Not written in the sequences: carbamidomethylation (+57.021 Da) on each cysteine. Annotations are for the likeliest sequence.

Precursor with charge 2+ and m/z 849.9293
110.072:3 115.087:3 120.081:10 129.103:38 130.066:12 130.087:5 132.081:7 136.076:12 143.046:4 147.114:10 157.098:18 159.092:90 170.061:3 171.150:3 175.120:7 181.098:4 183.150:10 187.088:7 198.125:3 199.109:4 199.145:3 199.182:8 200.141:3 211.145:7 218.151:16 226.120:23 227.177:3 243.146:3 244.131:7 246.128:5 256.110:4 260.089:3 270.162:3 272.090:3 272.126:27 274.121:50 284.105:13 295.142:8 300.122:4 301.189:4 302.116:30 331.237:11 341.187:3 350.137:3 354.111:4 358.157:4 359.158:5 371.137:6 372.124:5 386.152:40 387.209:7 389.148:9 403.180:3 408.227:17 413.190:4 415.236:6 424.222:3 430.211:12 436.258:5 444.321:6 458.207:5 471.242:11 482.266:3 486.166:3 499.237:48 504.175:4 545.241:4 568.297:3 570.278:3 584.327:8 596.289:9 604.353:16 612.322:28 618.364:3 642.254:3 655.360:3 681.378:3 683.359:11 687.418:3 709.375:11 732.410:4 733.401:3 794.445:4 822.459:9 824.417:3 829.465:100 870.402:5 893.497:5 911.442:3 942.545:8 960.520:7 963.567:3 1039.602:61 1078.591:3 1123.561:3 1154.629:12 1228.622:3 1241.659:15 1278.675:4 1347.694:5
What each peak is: 147.11 y(1) | 218.15 y(2) | 331.24 y(3) | 444.32 y(4) | 604.35 y(5) | 732.41 y(6) | 829.47 y(7) | 415.24 y(7)++ | 942.55 y(8) | 1039.60 y(9) | 1154.63 y(10) | 1241.66 y(11) | 157.10 b(2) | 272.13 b(3) | 458.21 b(4) | 545.24 b(5) | 870.40 b(8) | 130.09 y(1)-NH3 | 200.14 y(2)-H2O | 642.25 b(6)-H2O | 129.10 a(2) | 244.13 a(3) | 430.21 a(4) | 183.15 int PL-CO | 198.13 int PQ-CO | 199.18 int II-CO | 211.15 int PL | 226.12 int PQ | 227.18 int II | 256.11 int WS-H2O | 274.12 int WS | 300.12 int SDP | 302.12 int DW | 371.14 int DWS-H2O | 386.15 int PQC | 387.21 int CII | 389.15 int DWS | 436.26 int PLPQ | 499.24 int LPQC | 504.18 int DWSD | 596.29 int PLPQC | 612.32 int PQCII | 683.36 int PQCIIA | 709.38 int PLPQCI | 159.09 immonium W
Best hit: GVDWSDPLPQCIIAK
Probability correct: 0.99
Other possibilities: nothing close
Monoisotopic mass: 1697.8447 Da
Bonds covered: 13 of 14
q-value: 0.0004
Protein: C4b-binding protein alpha chain isoform X1 (C4BPA, A0A6J2ESF8)
Protein positions: 188-202
Species: Zalophus californianus

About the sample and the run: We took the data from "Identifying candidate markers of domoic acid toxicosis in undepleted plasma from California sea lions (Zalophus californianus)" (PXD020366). Material from Zalophus californianus was analysed. Experimental condition: material: plasma, undepleted. Digestion protease: trypsin. Mass spectrometer: Orbitrap Fusion Lumos.